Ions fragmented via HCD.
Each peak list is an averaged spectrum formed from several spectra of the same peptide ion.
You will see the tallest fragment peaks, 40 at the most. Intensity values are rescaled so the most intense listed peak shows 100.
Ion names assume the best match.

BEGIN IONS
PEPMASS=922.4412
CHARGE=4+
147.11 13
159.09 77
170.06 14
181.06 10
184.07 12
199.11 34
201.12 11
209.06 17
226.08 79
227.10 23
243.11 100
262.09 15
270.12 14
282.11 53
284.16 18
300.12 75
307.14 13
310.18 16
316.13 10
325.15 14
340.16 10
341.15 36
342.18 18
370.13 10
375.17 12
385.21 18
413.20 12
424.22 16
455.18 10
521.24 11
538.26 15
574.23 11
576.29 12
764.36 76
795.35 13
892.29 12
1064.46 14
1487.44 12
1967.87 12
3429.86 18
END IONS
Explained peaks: 147.11 [y1+], 159.09 [immonium W], 199.11 [internal-PE-CO], 201.12 [internal-SL], 226.08 [b2-NH3+], 227.10 [internal-PE], 243.11 [b2+], 262.09 [internal-TC[+57.0215]], 282.11 [internal-PSD-H2O], 300.12 [internal-PSD], 310.18 [y2+], 316.13 [internal-EW], 325.15 [b3-NH3+], 341.15 [internal-PEN], 342.18 [b3+], 375.17 [internal-LTC[+57.0215]], 413.20 [internal-PSDI], 424.22 [y3+], 455.18 [internal-PENN], 521.24 [y4-NH3+], 538.26 [y4+], 764.36 [y6+]
Candidate peptides:
  NQVSLTC[+57.0215]LVKGFYPSDIAVEWESNGQPENNYK, probability 0.60